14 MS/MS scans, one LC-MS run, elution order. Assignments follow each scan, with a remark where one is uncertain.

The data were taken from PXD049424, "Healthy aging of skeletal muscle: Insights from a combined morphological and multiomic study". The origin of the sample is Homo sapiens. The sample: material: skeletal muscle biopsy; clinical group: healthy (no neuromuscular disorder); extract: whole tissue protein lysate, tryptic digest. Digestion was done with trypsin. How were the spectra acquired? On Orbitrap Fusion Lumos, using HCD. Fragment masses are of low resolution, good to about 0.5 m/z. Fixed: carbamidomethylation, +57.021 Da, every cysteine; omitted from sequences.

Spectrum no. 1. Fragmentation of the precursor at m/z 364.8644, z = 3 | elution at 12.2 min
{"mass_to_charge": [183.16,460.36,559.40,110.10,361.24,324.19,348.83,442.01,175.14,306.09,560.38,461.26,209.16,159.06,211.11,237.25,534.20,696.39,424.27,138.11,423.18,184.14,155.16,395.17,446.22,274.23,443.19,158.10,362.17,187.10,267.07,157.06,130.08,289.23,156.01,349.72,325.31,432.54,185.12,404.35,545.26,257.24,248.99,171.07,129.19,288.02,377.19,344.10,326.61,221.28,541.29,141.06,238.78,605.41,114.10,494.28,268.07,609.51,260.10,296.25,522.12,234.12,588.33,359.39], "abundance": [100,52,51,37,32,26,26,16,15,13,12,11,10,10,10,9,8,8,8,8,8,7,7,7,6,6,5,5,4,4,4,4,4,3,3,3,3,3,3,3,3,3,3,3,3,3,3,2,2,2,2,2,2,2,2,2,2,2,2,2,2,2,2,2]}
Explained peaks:
  175.14 y1
  274.23 y2
  361.24 y3
  460.36 y4
  559.40 y5
  696.39 y6
  348.83 y6++
  442.01 y8++
  211.11 b2
  534.20 b5
  158.10 y1-NH3
  183.16 a2
  110.10 imm(H)
  362.17 y3 M+1
  461.26 y4 M+1
  560.38 y5 M+1
Match: E[Dehydrated]VGEHVVSVR (55%) or EVGE[Dehydrated]HVVSVR (30%)
Protein match: Filamin-C (FLNC, Q14315)
Protein's organism: Homo sapiens
Measured neutral mass: 1091.571 Da

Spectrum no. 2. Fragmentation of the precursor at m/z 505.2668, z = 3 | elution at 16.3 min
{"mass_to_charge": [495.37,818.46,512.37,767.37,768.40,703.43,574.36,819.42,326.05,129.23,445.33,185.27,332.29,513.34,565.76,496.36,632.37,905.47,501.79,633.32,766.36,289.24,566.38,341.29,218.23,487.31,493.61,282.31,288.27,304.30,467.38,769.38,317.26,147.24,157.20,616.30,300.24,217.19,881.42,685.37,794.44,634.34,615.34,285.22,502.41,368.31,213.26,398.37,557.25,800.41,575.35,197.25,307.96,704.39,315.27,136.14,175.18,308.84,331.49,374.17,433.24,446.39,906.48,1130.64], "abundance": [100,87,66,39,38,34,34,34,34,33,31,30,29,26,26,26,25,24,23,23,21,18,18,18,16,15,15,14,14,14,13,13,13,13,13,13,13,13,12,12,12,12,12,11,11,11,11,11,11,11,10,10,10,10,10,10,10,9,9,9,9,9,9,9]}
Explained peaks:
  147.24 y1
  218.23 y2
  332.29 y3
  445.33 y4
  574.36 y5
  703.43 y6
  818.46 y7
  905.47 y8
  501.79 y9++
  341.29 b3
  398.37 b4
  512.37 b5
  129.23 y1-H2O
  685.37 y6-H2O
  800.41 y7-H2O
  495.37 b5-NH3
  446.39 y4 M+1
  496.36 b5-NH3 M+1
  513.34 b5 M+1
  575.35 y5 M+1
  704.39 y6 M+1
  819.42 y7 M+1
  906.48 y8 M+1
Match: KVLGNPSN[Deamidated]EELNAK (98%)
PTMs: deamidation on N8
Matched intensity: 51%
Protein match: Myosin light chain 1/3, skeletal muscle isoform (MYL1, P05976)
Protein's organism: Homo sapiens
Measured neutral mass: 1512.779 Da
Stretches of unproven order: K1-L3

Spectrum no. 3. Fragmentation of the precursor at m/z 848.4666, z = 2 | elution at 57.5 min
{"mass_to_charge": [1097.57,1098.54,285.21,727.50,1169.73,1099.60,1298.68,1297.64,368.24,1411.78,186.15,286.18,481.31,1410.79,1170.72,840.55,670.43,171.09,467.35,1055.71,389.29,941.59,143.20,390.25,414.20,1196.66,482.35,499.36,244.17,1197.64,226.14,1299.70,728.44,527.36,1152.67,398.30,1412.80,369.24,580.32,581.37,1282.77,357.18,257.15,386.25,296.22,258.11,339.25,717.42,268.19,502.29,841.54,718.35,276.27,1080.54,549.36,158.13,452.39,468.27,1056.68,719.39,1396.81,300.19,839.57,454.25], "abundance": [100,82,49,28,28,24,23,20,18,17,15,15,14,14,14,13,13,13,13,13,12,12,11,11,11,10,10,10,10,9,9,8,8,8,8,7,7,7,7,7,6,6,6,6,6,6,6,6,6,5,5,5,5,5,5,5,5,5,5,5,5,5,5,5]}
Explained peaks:
  276.27 y2
  389.29 y3
  502.29 y4
  670.43 y6
  727.50 y7
  840.55 y8
  941.59 y9
  1055.71 y10
  1169.73 y11
  1282.77 y12
  1396.81 y13
  171.09 b2
  300.19 b3
  414.20 b4
  527.36 b5
  1152.67 y11-NH3
  143.20 a2
  386.25 a4
  499.36 a5
  728.44 y7 M+1
  841.54 y8 M+1
  1056.68 y10 M+1
  1170.72 y11 M+1
Match: AVENINNTLGPALLQ[Deamidated]K (98%)
PTMs: deamidation on Q15
Matched intensity: 29%
Protein match: Beta-enolase (ENO3, P13929)
Protein's organism: Homo sapiens
Measured neutral mass: 1694.919 Da
Stretches of unproven order: A1-V2, P11-A12, Q15-K16

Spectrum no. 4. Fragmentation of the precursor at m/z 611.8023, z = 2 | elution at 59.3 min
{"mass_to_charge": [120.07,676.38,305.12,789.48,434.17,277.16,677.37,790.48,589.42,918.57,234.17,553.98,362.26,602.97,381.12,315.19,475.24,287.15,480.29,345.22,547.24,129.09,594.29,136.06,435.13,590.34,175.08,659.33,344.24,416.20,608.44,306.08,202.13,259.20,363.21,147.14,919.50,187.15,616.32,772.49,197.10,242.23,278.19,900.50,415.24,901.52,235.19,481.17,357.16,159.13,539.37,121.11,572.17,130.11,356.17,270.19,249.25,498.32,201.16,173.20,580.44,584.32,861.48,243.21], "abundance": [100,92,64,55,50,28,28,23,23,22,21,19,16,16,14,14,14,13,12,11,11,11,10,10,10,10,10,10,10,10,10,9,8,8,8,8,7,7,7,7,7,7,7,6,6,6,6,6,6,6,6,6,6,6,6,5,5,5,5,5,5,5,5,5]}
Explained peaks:
  147.14 y1
  234.17 y2
  362.26 y3
  475.24 y4
  589.42 y5
  676.38 y6
  789.48 y7
  918.57 y8
  305.12 b2
  434.17 b3
  547.24 b4
  861.48 b7
  129.09 y1-H2O
  344.24 y3-H2O
  345.22 y3-NH3
  659.33 y6-NH3
  772.49 y7-NH3
  900.50 y8-H2O
  287.15 b2-H2O
  416.20 b3-H2O
  616.32 b5-H2O
  277.16 a2
  602.97 p-H2O++
  120.07 imm(F)
  435.13 b3 M+1
  590.34 y5 M+1
  677.37 y6 M+1
  790.48 y7 M+1
  919.50 y8 M+1
Match: [Formyl]-EFEISNLQSK (85%)
PTMs: formylation on the N-terminus
Matched intensity: 72%
Protein match: Myosin-2 (MYH2, Q9UKX2)
Protein's organism: Homo sapiens
Measured neutral mass: 1221.590 Da
Stretches of unproven order: E1-F2

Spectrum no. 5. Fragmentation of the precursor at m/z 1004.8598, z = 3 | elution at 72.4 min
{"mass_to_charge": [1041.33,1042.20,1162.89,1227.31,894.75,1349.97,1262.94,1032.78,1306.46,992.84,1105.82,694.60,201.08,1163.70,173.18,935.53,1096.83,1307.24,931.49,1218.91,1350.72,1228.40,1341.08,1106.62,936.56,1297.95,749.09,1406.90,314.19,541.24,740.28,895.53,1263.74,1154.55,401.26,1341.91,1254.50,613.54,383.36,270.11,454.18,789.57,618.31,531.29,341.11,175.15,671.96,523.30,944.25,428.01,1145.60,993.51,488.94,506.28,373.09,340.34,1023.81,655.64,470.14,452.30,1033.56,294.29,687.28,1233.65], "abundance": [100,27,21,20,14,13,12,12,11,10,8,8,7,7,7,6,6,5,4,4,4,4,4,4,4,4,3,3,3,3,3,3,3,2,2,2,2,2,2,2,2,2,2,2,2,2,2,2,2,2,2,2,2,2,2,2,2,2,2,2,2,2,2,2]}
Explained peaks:
  613.54 y5
  935.53 y8
  992.84 y17++
  1041.33 y18++
  1105.82 y19++
  1162.89 y20++
  1227.31 y21++
  1262.94 y22++
  1349.97 y24++
  1406.90 y25++
  201.08 b2
  314.19 b3
  401.26 b4
  931.49 b9
  1032.78 y18-H2O++
  383.36 b4-H2O
  541.24 b6-H2O
  173.18 a2
  531.29 a6
  894.75 y15++ or y24-H2O+++
  936.56 y8 M+1
Match: SLLSSAENEPPVPLVSN[Deamidated]WRPPQPINNR (35%) or SLLSSAENEPPVPLVSNWRPPQPINNR isolated at M+1 (20%) or SLLSSAENEPPVPLVSNWRPPQ[Deamidated]PINNR (20%) or SLLSSAENEPPVPLVSNWRPPQPINN[Deamidated]R (5%)
Protein match: Carbonic anhydrase 3 (CA3, P07451)
Protein's organism: Homo sapiens
Measured neutral mass: 3011.558 Da

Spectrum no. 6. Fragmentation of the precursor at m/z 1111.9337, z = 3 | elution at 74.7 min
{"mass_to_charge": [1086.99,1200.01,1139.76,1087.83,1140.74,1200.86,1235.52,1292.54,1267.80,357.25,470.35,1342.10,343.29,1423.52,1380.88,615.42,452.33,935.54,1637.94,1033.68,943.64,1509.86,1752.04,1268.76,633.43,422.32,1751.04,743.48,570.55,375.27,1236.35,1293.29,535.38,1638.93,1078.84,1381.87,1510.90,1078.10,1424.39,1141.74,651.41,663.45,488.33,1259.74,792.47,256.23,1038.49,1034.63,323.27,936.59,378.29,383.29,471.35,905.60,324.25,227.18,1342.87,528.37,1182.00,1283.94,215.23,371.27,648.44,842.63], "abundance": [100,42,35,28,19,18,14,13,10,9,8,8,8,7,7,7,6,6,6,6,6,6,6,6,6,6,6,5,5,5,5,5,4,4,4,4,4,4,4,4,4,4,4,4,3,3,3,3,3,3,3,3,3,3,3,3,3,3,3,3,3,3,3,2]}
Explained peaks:
  343.29 y3
  528.37 y5
  615.42 y6
  743.48 y7
  842.63 y8
  943.64 y9
  1139.76 y11
  570.55 y11++
  1267.80 y12
  1380.88 y13
  1509.86 y14
  1637.94 y15
  1751.04 y16
  1086.99 y20++
  1200.01 y22++
  1235.52 y23++
  1292.54 y24++
  1342.10 y25++
  375.27 b4
  488.33 b5
  651.41 b6
  935.54 b9
  792.47 b15++
  256.23 b3-H2O
  357.25 b4-H2O
  470.35 b5-H2O
  633.43 b6-H2O
  936.59 b9 M+1
  1140.74 y11 M+1
  1268.76 y12 M+1
  1381.87 y13 M+1
  1510.90 y14 M+1
  1638.93 y15 M+1
  1752.04 y16 M+1
Match: SSVTLYVNAPEPPQ[Deamidated]VLQELQPVTVQSGKPAR (45%) or SSVTLYVNAPEPPQVLQELQ[Deamidated]PVTVQSGKPAR (20%) or SSVTLYVNAPEPPQVLQ[Deamidated]ELQPVTVQSGKPAR (15%) or SSVTLYVNAPEPPQVLQELQPVTVQSGKPAR isolated at M+1 (5%)
Protein match: Titin (TTN, Q8WZ42)
Protein's organism: Homo sapiens
Measured neutral mass: 3332.779 Da

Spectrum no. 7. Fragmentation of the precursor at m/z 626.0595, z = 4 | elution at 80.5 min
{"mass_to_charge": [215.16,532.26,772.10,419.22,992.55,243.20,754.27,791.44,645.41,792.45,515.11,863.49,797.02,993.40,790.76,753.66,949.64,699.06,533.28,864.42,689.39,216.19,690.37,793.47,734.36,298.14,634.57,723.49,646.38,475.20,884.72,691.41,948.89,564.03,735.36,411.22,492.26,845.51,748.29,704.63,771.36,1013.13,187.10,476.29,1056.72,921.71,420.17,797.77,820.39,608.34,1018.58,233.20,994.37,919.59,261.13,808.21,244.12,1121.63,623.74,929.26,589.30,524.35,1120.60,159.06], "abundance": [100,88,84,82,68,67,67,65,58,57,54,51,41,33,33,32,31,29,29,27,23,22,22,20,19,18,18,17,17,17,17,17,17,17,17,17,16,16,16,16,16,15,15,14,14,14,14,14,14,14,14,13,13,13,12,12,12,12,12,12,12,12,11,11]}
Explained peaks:
  419.22 y3
  532.26 y4
  645.41 y5
  792.45 y6
  863.49 y7
  992.55 y8
  1120.60 y9
  634.57 y10++
  699.06 y11++
  884.72 y14++
  948.89 y15++
  1013.13 y16++
  1056.72 y17++
  797.02 y19+++
  243.20 b2
  734.36 b6
  929.26 b15++
  215.16 a2
  845.51 y7-H2O or b7-NH3
  420.17 y3 M+1
  533.28 y4 M+1
  646.38 y5 M+1
  793.47 y6 M+1
  864.42 y7 M+1
  993.40 y8 M+1
Match: IEFSKEQQDEFKEAFLLFD[Dehydrated]R (85%)
PTMs: dehydration on D19
Matched intensity: 52%
Protein match: Myosin light chain 1/3, skeletal muscle isoform (MYL1, P05976)
Protein's organism: Homo sapiens
Measured neutral mass: 2500.209 Da
Stretches of unproven order: Q7-D9, F18-R20

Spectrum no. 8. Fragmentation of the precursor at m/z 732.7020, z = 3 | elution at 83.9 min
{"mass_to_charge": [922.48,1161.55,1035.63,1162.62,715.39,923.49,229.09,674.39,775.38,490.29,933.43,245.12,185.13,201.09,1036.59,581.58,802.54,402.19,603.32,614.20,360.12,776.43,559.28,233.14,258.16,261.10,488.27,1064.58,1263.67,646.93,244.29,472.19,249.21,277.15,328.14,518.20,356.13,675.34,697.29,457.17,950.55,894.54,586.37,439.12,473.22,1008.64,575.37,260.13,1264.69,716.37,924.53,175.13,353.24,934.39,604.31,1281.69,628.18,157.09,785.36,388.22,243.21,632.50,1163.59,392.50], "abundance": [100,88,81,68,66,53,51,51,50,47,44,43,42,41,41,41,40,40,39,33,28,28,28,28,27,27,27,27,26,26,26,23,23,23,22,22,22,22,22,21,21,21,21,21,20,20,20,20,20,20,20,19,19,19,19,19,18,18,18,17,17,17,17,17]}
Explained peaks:
  261.10 y2
  490.29 y4
  603.32 y5
  674.39 y6
  802.54 y7
  933.43 y8
  1064.58 y9
  1161.55 y10
  581.58 y10++
  260.13 b4++
  388.22 b6++
  922.48 b7
  1035.63 b8
  1263.67 b10
  632.50 b10++
  243.21 y2-H2O
  472.19 y4-H2O
  586.37 y5-NH3
  785.36 y7-NH3
  353.24 b3-H2O
  518.20 b8++ or b4
  775.38 b6 or y13++
  604.31 y5 M+1
  675.34 y6 M+1
  923.49 b7 M+1
  934.39 y8 M+1
  1036.59 b8 M+1
  1162.62 y10 M+1
  1264.69 b10 M+1
Match: KIEFEQFLPMMQAIS[Formyl]NNK (85%)
PTMs: formylation on S15
Matched intensity: 54%
Protein match: Myosin light chain 1/3, skeletal muscle isoform (MYL1, P05976)
Protein's organism: Homo sapiens
Measured neutral mass: 2195.084 Da
Stretches of unproven order: K1-F4, E5-Q6, S15-N16, N17-K18

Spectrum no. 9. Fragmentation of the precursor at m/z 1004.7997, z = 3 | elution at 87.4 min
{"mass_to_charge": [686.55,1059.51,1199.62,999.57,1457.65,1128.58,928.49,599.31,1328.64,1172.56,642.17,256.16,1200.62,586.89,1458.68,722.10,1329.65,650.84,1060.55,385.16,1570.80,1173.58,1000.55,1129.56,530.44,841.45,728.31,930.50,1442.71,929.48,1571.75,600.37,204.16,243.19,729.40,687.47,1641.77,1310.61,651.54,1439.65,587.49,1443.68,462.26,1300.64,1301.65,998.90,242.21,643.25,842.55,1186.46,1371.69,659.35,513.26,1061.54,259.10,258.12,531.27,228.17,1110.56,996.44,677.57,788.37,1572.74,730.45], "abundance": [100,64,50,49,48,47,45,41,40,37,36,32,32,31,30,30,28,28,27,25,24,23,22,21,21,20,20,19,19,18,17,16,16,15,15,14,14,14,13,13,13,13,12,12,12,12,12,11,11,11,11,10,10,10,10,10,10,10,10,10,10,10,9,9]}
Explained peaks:
  204.16 y2
  462.26 y4
  599.31 y5
  728.31 y6
  841.45 y7
  928.49 y8
  999.57 y9
  1128.58 y10
  1199.62 y11
  1328.64 y12
  1457.65 y13
  1570.80 y14
  1641.77 y15
  1186.46 y21++
  256.16 b2
  385.16 b3
  513.26 b4
  642.17 b5
  930.50 b7
  1059.51 b8
  530.44 b8++
  1172.56 b9
  586.89 b9++
  1300.64 b10
  650.84 b10++
  1371.69 b11
  686.55 b11++
  1442.71 b12
  722.10 b12++
  1110.56 y10-H2O
  1310.61 y12-H2O
  1439.65 y13-H2O
  228.17 a2
  600.37 y5 M+1
  643.25 b5 M+1
  842.55 y7 M+1
  929.48 y8 M+1
  1000.55 y9 M+1
  1060.55 b8 M+1
  1129.56 y10 M+1
  1173.58 b9 M+1
  1200.62 y11 M+1
  1301.65 b10 M+1
  1329.65 y12 M+1
  1443.68 b12 M+1
  1458.68 y13 M+1
  1571.75 y14 M+1
Match: [Formyl]-QVEQEKCELQAALEEAEASLEHEEGK (45%) or [Formyl]-QVEQEKCEIQAALEEAEASLEHEEGK (45%)
Measured neutral mass: 3011.377 Da

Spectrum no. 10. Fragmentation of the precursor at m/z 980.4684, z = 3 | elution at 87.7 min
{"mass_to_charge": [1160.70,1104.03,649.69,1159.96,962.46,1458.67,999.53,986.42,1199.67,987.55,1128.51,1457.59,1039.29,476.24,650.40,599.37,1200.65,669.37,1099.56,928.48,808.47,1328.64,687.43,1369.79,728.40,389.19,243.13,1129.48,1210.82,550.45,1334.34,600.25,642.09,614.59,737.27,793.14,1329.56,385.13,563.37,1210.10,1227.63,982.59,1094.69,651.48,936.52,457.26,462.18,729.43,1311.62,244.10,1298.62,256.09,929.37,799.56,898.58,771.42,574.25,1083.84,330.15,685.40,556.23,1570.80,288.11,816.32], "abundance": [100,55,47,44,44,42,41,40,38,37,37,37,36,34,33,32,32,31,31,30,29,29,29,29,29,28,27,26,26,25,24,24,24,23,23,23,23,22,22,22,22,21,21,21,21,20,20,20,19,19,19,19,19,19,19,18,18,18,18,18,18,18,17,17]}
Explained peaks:
  462.18 y4
  599.37 y5
  728.40 y6
  928.48 y8
  999.53 y9
  1128.51 y10
  1199.67 y11
  1328.64 y12
  1457.59 y13
  1570.80 y14
  256.09 b2
  385.13 b3
  986.42 b8
  1099.56 b9
  550.45 b9++
  1227.63 b10
  1298.62 b11
  1369.79 b12
  685.40 b12++
  982.59 y9-NH3
  1311.62 y12-NH3
  614.59 b10++ or y17+++
  929.37 y8 M+1
  1129.48 y10 M+1
  1200.65 y11 M+1
  1329.56 y12 M+1
Match: [Formyl]-QVEQEKSELQAALEEAEASLEHEEGK (85%)
PTMs: formylation on the N-terminus
Matched intensity: 39%
Protein match: Myosin-1 (MYH1, P12882)
Protein's organism: Homo sapiens
Measured neutral mass: 2938.383 Da
Stretches of unproven order: Q1-V2, Q4-E8, S19-L20, E23-K26

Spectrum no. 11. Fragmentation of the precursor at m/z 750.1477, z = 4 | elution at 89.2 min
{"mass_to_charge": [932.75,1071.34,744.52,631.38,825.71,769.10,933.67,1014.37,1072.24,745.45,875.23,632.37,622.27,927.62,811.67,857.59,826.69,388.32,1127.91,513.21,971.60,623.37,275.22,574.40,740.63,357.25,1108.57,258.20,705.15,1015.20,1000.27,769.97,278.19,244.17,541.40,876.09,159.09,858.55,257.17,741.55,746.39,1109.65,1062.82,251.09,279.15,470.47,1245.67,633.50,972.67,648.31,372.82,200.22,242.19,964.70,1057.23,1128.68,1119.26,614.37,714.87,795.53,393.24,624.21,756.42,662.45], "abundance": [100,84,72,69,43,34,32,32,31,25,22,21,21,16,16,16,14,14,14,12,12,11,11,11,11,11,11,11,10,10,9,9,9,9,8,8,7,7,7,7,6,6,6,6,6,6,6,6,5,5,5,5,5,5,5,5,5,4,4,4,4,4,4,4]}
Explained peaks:
  275.22 y2
  388.32 y3
  574.40 y4
  631.38 y5
  744.52 y6
  372.82 y6++
  857.59 y7
  971.60 y8
  648.31 b6
  1108.57 b10
  1245.67 b11
  705.15 b12++
  740.63 b13++
  769.10 b14++
  513.21 b14+++
  825.71 b15++
  875.23 b16++
  932.75 b17++
  622.27 b17+++
  1014.37 b18++
  1071.34 b19++
  1127.91 b20++
  257.17 y2-H2O
  258.20 y2-NH3
  614.37 y5-NH3
  159.09 imm(W)
  632.37 y5 M+1
  745.45 y6 M+1
  858.55 y7 M+1
  972.67 y8 M+1
  1109.65 b10 M+1
Match: [Formyl]-GKPEAHFSLIHYAGIVDYNIIGWLQK (25%) or GK[Formyl]PEAHFSLIHYAGIVDYNIIGWLQK (25%)
Measured neutral mass: 2996.562 Da

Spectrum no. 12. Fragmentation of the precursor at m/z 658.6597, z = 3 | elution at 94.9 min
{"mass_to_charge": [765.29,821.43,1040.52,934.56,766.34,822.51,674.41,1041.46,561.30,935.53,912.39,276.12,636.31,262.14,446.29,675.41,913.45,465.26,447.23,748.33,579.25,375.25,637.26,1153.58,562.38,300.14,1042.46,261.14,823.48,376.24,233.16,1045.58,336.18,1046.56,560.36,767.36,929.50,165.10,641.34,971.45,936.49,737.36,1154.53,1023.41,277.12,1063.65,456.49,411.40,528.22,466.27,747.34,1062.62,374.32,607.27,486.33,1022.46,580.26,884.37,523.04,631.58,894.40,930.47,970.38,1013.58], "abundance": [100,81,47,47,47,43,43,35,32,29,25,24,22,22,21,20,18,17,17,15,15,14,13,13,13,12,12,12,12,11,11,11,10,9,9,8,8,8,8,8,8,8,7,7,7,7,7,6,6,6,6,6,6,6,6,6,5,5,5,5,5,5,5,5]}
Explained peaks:
  262.14 y2
  375.25 y3
  446.29 y4
  561.30 y5
  674.41 y6
  821.43 y7
  411.40 y7++
  934.56 y8
  1062.62 y9
  336.18 b3
  465.26 b4
  233.16 b4++
  579.25 b5
  636.31 b6
  912.39 b8
  1040.52 b9
  1153.58 b10
  1045.58 y9-NH3
  747.34 b7-H2O
  748.33 b7-NH3
  894.40 b8-H2O
  1022.46 b9-H2O
  1023.41 b9-NH3
  737.36 a7
  765.29 b7 or b13++
  466.27 b4 M+1
  562.38 y5 M+1
  580.26 b5 M+1
  675.41 y6 M+1
  822.51 y7 M+1
  913.45 b8 M+1
  935.53 y8 M+1
  1041.46 b9 M+1
  1154.53 b10 M+1
Match: [Formyl]-IGHENGEFQIFLDALDK (80%)
Measured neutral mass: 1972.957 Da

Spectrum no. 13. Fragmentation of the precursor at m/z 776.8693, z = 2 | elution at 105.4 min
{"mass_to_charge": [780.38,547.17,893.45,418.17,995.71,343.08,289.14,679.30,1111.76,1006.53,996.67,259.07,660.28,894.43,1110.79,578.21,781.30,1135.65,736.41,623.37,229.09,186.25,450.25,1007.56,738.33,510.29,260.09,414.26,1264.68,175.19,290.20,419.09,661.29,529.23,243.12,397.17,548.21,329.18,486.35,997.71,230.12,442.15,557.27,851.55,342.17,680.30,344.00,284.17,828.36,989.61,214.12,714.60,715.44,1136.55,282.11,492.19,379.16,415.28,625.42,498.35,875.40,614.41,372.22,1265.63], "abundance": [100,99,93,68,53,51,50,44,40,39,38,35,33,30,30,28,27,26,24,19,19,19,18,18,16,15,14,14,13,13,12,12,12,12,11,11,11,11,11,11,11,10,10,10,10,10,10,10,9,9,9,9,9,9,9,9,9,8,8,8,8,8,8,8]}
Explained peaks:
  175.19 y1
  290.20 y2
  450.25 y3
  578.21 y4
  679.30 y5
  780.38 y6
  893.45 y7
  1006.53 y8
  1135.65 y9
  1264.68 y10
  289.14 b2
  418.17 b3
  547.17 b4
  660.28 b5
  875.40 y7-H2O
  529.23 b4-H2O
  419.09 b3 M+1
  548.21 b4 M+1
  680.30 y5 M+1
  781.30 y6 M+1
  894.43 y7 M+1
  1007.56 y8 M+1
  1136.55 y9 M+1
  1265.63 y10 M+1
Match: [Formyl]-FLEELLTTQCDR (85%)
PTMs: formylation on the N-terminus
Matched intensity: 55%
Protein match: Myosin regulatory light chain 11 (MYL11, Q96A32)
Protein's organism: Homo sapiens
Measured neutral mass: 1551.724 Da
Stretches of unproven order: F1-L2

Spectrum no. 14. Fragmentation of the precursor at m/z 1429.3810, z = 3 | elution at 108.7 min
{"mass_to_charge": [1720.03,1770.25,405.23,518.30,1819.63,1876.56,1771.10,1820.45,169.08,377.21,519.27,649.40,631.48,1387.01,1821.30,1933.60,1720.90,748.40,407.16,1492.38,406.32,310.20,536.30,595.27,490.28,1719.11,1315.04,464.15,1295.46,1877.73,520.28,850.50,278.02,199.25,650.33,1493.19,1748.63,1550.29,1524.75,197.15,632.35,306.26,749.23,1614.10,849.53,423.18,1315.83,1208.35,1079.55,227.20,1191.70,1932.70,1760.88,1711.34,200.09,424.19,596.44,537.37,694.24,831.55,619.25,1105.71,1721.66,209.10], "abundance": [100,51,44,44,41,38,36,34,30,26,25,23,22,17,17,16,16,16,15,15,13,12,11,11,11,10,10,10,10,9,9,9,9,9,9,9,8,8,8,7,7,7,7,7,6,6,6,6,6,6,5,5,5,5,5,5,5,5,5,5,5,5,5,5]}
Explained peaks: -
Match: no confident match
Measured neutral mass: 4285.121 Da